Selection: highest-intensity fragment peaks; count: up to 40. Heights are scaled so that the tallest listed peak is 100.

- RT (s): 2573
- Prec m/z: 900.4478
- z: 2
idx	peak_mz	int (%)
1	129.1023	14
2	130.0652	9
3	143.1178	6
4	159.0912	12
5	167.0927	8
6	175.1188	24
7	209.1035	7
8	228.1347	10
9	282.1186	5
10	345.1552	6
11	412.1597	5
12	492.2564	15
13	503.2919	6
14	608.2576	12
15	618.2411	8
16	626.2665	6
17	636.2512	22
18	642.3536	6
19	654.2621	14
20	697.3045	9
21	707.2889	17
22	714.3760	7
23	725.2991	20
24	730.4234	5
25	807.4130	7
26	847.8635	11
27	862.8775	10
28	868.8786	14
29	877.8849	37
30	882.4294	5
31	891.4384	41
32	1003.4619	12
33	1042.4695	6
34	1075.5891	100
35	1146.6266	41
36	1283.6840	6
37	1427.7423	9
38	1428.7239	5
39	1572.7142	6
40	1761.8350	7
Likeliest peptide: (cam)-EWGSHAPTFQVQSIR (0.50); else E(cam)WGSHAPTFQVQSIR (0.40)
The doubt is over which residue is modified.
Taxon: Homo sapiens
Marked peaks, taking the likeliest candidate: [(159.0912, "imm(W)"), (175.1188, "y1"), (209.1035, "HA internal"), (228.1347, "QV internal"), (282.1186, "GSH internal"), (345.1552, "a2"), (412.1597, "b3-H2O"), (503.2919, "y4"), (626.2665, "a5"), (636.2512, "b5-H2O"), (654.2621, "b5"), (697.3045, "a6"), (707.2889, "b6-H2O"), (714.3760, "y13++"), (725.2991, "b6"), (730.4234, "y6"), (807.4130, "y14++"), (891.4384, "prec-H2O++"), (1075.5891, "y9"), (1146.6266, "y10"), (1283.6840, "y11"), (1427.7423, "y13")]

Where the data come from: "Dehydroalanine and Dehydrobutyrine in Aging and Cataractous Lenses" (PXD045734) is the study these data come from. Taxonomy: Homo sapiens. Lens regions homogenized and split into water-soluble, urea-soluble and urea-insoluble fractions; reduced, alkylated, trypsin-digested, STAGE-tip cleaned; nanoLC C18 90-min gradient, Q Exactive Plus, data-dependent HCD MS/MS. Sample details: material: lens fiber cells; extract: urea-insoluble fraction; lens region: cortex. The proteins had been digested by trypsin. Peptide fragmentation: HCD.